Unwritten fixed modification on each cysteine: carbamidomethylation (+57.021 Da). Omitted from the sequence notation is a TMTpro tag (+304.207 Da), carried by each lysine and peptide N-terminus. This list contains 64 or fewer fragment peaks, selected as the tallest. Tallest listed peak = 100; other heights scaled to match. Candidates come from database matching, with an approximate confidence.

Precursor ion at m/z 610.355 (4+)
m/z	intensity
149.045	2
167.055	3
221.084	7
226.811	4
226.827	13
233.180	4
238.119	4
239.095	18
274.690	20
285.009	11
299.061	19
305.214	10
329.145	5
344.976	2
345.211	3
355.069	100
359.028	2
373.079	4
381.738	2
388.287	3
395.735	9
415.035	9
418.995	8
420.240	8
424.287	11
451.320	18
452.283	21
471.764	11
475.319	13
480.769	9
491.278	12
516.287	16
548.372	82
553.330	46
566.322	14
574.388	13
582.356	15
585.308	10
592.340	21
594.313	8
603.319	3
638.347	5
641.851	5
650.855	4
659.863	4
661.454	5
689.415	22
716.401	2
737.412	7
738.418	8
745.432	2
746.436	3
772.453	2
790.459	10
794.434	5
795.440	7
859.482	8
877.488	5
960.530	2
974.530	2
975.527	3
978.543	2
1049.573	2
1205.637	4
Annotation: y1 at 451.320 | y2 at 548.372 | y2++ at 274.690 | y3 at 661.454 | b2 at 475.319 | b3 at 574.388 | b4 at 689.415 | b5 at 790.459 | b6 at 877.488 | b7 at 978.543 | b8 at 1049.573 | b5-H2O at 772.453 | b6-H2O at 859.482 | b7-H2O at 960.530 | b10-H2O at 1205.637 | int. AEQ at 329.145 | intact tag at 305.214
Sequence: LGVDTSTASSLLAEQLPK (high)
PTMs: only the fixed ones
Formula: C95[13C]14H186N22[15N]4O35
Theoretical neutral mass: 2437.3925 Da
Bonds covered: 10 of 17
Neutral mass: 2437.391 Da
Stretches of unproven order: L1-G2, S9-Q15

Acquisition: Peptides were generated by digestion with trypsin. MS used: Orbitrap Fusion Lumos.